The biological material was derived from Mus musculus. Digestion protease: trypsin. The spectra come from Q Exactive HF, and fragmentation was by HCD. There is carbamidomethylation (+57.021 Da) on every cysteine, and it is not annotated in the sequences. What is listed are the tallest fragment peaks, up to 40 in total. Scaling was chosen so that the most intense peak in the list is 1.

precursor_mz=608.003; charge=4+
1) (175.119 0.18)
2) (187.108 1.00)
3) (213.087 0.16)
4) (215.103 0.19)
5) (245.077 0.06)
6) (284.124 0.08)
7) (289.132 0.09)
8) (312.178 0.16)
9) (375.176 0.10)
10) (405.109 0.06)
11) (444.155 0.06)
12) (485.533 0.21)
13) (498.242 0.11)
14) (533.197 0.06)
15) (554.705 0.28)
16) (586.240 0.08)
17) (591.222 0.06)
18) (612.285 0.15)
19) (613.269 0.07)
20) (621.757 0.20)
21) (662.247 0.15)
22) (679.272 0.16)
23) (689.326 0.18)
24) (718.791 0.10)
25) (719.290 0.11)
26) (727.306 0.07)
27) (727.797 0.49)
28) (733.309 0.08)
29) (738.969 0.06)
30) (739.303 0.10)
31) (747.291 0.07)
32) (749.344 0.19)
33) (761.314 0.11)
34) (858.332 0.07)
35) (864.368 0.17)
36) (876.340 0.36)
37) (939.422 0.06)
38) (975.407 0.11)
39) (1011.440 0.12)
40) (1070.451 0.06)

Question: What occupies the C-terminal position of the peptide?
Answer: That is arginine (R).

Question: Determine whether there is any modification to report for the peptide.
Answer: The answer is yes: deamidation on N14.

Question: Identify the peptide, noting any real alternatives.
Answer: {"DVDECKEVPDACFN(+0.98)HNGEHR": "98%"}

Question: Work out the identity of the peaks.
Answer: 175.119 = y1+, 312.178 = y2+, 498.242 = y4+, 612.285 = y5+, 749.344 = y6+, 375.176 = y6++, 864.368 = y7+, 1011.440 = y8+, 586.240 = y9++, 621.757 = y10++, 679.272 = y11++, 727.797 = y12++, 485.533 = y12+++, 738.969 = y18+++, 215.103 = b2+, 747.291 = b6+, 876.340 = b7+, 975.407 = b8+, 718.791 = y12-H2O++, 719.290 = y12-NH3++, 858.332 = b7-H2O+, 187.108 = a2+, 213.087 = int PD, 245.077 = int DE, 284.124 = int PDA, 289.132 = int CK, 405.109 = int DEC, 444.155 = int PDAC, 591.222 = int PDACF, 739.303 = y18+++ isotope

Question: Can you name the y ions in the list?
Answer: y1, y2, y4, y5, y6, y7, y8, y9, y10, y11, y12 and y18.

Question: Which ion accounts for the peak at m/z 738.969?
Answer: m/z 738.969 represents y18+++, namely the last 18 residues (DECKEVPDACFNHNGEHR), charge 3+.